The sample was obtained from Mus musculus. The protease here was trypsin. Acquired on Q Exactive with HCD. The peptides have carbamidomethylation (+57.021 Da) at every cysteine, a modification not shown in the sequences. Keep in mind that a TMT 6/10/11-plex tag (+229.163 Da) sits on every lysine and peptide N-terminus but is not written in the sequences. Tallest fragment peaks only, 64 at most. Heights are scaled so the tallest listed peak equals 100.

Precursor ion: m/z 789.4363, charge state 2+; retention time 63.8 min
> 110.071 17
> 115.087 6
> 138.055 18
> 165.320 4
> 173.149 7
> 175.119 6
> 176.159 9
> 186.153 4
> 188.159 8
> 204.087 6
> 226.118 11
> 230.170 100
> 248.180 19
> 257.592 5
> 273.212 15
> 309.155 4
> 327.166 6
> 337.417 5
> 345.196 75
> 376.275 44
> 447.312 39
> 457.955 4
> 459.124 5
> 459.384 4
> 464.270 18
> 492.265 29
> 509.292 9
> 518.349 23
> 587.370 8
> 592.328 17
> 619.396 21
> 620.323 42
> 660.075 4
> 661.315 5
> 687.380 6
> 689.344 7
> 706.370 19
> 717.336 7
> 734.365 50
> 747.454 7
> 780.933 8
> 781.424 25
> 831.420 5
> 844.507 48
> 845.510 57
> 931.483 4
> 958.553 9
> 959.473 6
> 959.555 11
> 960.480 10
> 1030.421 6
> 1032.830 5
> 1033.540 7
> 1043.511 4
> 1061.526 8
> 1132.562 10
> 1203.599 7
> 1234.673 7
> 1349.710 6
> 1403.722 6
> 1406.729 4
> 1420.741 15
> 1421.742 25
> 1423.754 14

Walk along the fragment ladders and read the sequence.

The precursor sits at m/z 789.4363 with charge 2+, so the neutral mass is 1576.858 Da.

From the C-terminus, the y series, with water plus one proton (19.018) as its origin:
y1 376.275: +357.257 = K(+229.16)
y2 447.312: +71.037 = A
y3 518.349: +71.037 = A
y4 619.396: +101.047 = T
y5 747.454: +128.058 = Q
y6 844.507: +97.053 = P
y7 958.553: +114.046 = N
From the final y ion to the full peptide (MH+): 619.31 = a gap (residues unknown)

b-ion ladder, read starting at the N-terminus, from a single proton (1.007):
b1 345.196: +344.189 = D with the terminal +229.16
b2 492.265: +147.069 = F
b3 620.323: +128.058 = Q
b4 734.365: +114.042 = N
b5 831.420: +97.055 = P
b6 959.473: +128.053 = Q

Assigned peptide DFQNPQTAAK, theoretical mass 1576.862 Da.

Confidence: confident, 99%
Explained peaks:
internal PQ: 226.118
whole tag: 230.170
internal PQT-H2O: 309.155
internal PQT: 327.166
b1: 345.196
y1: 376.275
y2: 447.312
a2: 464.270
b2: 492.265
y3: 518.349
a3: 592.328
y4: 619.396
b3: 620.323
a4: 706.370
b4-NH3: 717.336
b4: 734.365
y5: 747.454
b5: 831.420
y6: 844.507
a6: 931.483
y7: 958.553
b6: 959.473
y7 iso1: 959.555